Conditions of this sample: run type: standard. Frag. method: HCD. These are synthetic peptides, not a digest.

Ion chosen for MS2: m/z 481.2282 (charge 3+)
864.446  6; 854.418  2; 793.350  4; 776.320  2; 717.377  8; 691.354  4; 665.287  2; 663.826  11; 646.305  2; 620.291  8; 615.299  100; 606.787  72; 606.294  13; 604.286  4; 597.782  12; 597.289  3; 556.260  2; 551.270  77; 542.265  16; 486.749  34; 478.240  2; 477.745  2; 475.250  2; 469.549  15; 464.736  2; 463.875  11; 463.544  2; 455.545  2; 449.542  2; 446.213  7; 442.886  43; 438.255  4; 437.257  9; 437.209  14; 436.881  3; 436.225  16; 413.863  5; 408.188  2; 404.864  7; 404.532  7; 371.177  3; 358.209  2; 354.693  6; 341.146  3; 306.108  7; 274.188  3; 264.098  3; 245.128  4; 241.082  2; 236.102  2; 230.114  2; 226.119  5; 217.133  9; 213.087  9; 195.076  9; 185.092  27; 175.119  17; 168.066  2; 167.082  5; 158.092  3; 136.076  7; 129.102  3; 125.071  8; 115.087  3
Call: DPQETYRDYVR (confident)
Mods: none; Elemental formula: C62H92N18O22; Monoisotopic mass: 1440.6634 Da; Error: -0.4 ppm
Interpreted peaks: imm. Y 136.076, y(1)-NH3 158.092, y(1) 175.119, a(2) 185.092, b(2)-H2O 195.076, b(2) 213.087, internal PQ 226.119, y(2) 274.188, b(3) 341.146, y(5) 2+ 354.693, y(6) 2+ 436.225, y(10) 3+ 442.886, y(7)-H2O 2+ 477.745, y(7)-NH3 2+ 478.240, y(7) 2+ 486.749, y(8)-H2O 2+ 542.265, y(8) 2+ 551.270, y(9)-H2O 2+ 606.294, y(9)-NH3 2+ 606.787, y(9) 2+ 615.299, y(10) 2+ 663.826, y(5)-NH3 691.354, y(6)-NH3 854.418